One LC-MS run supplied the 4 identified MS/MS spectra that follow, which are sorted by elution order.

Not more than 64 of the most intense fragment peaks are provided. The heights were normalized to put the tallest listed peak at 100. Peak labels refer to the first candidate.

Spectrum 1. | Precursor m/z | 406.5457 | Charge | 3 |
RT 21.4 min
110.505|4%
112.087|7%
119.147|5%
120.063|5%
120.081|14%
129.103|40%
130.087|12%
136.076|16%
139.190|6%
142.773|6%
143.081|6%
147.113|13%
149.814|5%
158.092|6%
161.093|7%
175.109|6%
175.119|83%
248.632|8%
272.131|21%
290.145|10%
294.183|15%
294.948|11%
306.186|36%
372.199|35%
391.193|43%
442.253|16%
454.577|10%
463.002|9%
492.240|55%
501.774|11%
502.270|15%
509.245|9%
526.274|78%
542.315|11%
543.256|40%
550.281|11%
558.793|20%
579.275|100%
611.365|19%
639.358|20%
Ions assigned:
y1+ +R 175.119
y2+ +D 290.145
y3+ +T 391.193
y4+ +T 492.240
y5+ +S 579.275
y9++ 501.774
y10++ +N 558.793
b3+ +TNR 372.199
b5+ +PG 526.274
b6+ +I 639.358
y1-NH3+ 158.092
y10-NH3++ 550.281
b5-NH3+ 509.245
a6+ 611.365
Imm-R-NH3 112.087
Leading candidate: TNRPGISTTDR - 0.99
Calculated mass: 1216.6160 Da

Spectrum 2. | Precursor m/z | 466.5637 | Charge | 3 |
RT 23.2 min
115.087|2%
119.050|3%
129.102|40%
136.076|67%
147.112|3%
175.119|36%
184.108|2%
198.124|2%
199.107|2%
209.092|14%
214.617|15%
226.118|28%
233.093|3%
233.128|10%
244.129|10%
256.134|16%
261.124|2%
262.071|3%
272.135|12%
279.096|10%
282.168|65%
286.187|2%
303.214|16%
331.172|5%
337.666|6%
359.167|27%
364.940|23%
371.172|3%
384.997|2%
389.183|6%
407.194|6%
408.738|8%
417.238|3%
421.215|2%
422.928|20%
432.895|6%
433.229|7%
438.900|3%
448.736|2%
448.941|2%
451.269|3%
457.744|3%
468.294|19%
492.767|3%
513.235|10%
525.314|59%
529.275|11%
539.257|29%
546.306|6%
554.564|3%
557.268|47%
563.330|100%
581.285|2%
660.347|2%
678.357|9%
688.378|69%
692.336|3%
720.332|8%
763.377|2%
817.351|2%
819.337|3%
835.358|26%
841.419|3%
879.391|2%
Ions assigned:
y1+ +R 175.119
y2+ +K 303.214
y4+ +PY 563.330
y4++ 282.168
y5+ +D 678.357
y6+ +Y 841.419
y6++ 421.215
b2+ +RD 272.135
b3+ +S 359.167
b5+ +PT 557.268
b6+ +Y 720.332
b7+ +D 835.358
y2-NH3+ 286.187
y4-NH3+ 546.306
y5-H2O+ 660.347
b5-H2O+ 539.257
b7-H2O+ 817.351
a3+ 331.172
a5+ 529.275
a6+ 692.336
int. PT 199.107
int. PY-CO 233.128
int. PY 261.124
int. YD 279.096
Imm-Y 136.076
Leading candidate: RDSPTYDPYKR - 0.99
Calculated mass: 1396.6735 Da

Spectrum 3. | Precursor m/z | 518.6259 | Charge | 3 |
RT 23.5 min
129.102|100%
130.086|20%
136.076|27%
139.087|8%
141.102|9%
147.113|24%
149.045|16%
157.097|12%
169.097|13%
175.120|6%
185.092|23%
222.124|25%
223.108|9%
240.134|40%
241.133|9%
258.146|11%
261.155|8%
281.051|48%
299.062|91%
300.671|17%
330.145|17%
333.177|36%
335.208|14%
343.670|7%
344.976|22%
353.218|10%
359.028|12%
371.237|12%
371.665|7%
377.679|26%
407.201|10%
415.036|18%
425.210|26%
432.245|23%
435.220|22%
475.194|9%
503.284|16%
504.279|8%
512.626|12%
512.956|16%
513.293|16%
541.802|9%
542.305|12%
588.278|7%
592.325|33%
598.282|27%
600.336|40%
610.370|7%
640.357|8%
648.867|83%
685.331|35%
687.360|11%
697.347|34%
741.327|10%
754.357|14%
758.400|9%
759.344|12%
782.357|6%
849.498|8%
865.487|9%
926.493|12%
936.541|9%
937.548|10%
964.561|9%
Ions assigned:
y1+ +K 147.113
y3+ +GE 333.177
y4+ +V 432.245
y5+ +A 503.284
y6+ +P 600.336
y6++ 300.671
y8+ +AS 758.400
y10+ +PA 926.493
y11++ +R 541.802
y12++ +T 592.325
y13++ +L 648.867
b2+ +EK 258.146
y1-H2O+ 129.102
y1-NH3+ 130.086
y13-NH3++ 640.357
b2-H2O+ 240.134
b3-H2O+ 353.218
b5-H2O+ 610.370
b8-H2O+ 849.498
p-H2O+++ 512.626
p-NH3+++ 512.956
int. LTR 371.237
p-NH3+++ isotope 513.293
y11++ isotope 542.305
Leading candidate: EKLTRPAASPAVGEK - 0.99
Calculated mass: 1552.8573 Da

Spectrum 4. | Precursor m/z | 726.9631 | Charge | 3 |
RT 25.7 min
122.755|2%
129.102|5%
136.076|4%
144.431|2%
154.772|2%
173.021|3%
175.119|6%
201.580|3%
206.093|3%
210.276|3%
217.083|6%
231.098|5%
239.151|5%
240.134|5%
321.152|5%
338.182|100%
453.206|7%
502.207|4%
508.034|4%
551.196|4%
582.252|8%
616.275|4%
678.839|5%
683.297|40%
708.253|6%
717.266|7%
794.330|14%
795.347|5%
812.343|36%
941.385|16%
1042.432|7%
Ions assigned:
y1+ +R 175.119
y2+ +Y 338.182
y3+ +D 453.206
y4+ +E 582.252
y5+ +T 683.297
y6+ +E 812.343
y7+ +E 941.385
y8+ +T 1042.432
y2-NH3+ 321.152
y6-H2O+ 794.330
b2-H2O+ 239.151
b2-NH3+ 240.134
b5-NH3+ 616.275
b9-H2O++ 502.207
int. SE 217.083
int. TE 231.098
Imm-Y 136.076
Leading candidate: QKFNDSEGDDTEETEDYR as its M+1 isotope - 0.90
Calculated mass: 2176.8669 Da

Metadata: The sample was taken from Homo sapiens. The digesting enzyme was trypsin. These are HCD spectra.